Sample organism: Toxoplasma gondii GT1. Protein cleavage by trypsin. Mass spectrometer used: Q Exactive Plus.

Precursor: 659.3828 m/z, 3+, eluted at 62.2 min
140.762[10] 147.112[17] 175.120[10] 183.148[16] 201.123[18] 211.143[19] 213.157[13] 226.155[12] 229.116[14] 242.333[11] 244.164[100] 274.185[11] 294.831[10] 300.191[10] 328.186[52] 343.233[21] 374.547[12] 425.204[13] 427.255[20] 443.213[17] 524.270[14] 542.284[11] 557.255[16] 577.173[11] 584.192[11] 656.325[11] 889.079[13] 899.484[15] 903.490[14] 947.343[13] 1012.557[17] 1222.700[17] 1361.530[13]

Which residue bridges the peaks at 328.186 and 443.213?
The spacing comes out at 115.027. That corresponds to aspartate (D), residue mass 115.027.

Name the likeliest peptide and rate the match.
EVVDVLVPLIEENALVPK
ID confidence: confident, 99%
Other possibilities: n/a

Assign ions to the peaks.
y1 = 147.112 | internal PL-CO = 183.148 | a2 = 201.123 | internal PL = 211.143 | internal VL = 213.157 | y2-H2O = 226.155 | b2 = 229.116 | y2 = 244.164 | a3 = 300.191 | b3 = 328.186 | y3 = 343.233 | b4-H2O = 425.204 | internal VDVL = 427.255 | b4 = 443.213 | b5-H2O = 524.270 | b5 = 542.284 | y8 = 899.484 | y9 = 1012.557 | y11 = 1222.700